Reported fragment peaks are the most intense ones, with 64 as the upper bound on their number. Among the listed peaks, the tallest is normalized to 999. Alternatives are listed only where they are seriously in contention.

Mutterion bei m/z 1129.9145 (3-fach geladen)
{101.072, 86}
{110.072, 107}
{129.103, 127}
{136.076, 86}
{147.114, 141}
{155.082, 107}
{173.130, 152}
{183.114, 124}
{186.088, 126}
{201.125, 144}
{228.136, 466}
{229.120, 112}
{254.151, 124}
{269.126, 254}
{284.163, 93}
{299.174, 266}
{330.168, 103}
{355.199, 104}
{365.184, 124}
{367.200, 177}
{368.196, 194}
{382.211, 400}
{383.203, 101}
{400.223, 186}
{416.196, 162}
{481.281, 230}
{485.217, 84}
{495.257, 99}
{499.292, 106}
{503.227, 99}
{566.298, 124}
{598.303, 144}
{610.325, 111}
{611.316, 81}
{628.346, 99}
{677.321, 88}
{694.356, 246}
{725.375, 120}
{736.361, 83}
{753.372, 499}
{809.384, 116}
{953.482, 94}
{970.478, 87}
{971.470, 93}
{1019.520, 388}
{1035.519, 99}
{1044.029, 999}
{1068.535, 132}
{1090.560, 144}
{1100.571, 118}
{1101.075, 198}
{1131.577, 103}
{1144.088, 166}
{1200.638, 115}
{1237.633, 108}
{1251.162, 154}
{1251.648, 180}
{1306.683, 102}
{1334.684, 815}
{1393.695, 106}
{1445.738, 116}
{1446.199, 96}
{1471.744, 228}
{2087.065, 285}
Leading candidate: LNATVEMQTLSIPGFNSIHPFAPIDQAQGYK - almost certain
Modified residues: none
Molecular formula: C153H235N39O46S
Precursor error: +7.3 ppm
Matched intensity: 73%
Peak identities: imm(Q) (101.072), imm(H) (110.072), y1-H2O (129.103), imm(Y) (136.076), y1 (147.114), int. PG (155.082), int. TV-CO (173.130), int. TV-H2O (183.114), int. NA (186.088), int. TV (201.125), b2 (228.136), int. VE (229.120), b3 (299.174), int. TVE (330.168), int. SIPG (355.199), y3 (367.200), b4-H2O (382.211), b4 (400.223), int. PGFN (416.196), b5-H2O (481.281), y4 (495.257), b5 (499.292), int. PGFNS (503.227), y5 (566.298), b6-H2O (610.325), y6 (694.356), y7 (809.384), b9-H2O (970.478), y9 (1019.520), y19-NH3^2+ (1035.519), y19^2+ (1044.029), y10 (1090.560), y20^2+ (1100.571), y20^2+ isotope (1101.075), y21^2+ (1144.088), y22^2+ (1200.638), y11 (1237.633), y23^2+ (1251.162), y12 (1334.684), y13 (1471.744), y19 (2087.065)

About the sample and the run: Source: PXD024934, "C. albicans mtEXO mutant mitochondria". Taxon: Candida albicans. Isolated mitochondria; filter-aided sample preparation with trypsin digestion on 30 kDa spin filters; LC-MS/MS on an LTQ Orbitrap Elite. The sample: material: isolated mitochondria; extract: FASP trypsin digest. The digesting enzyme was trypsin. Which instrument and fragmentation? LTQ Orbitrap Elite and HCD.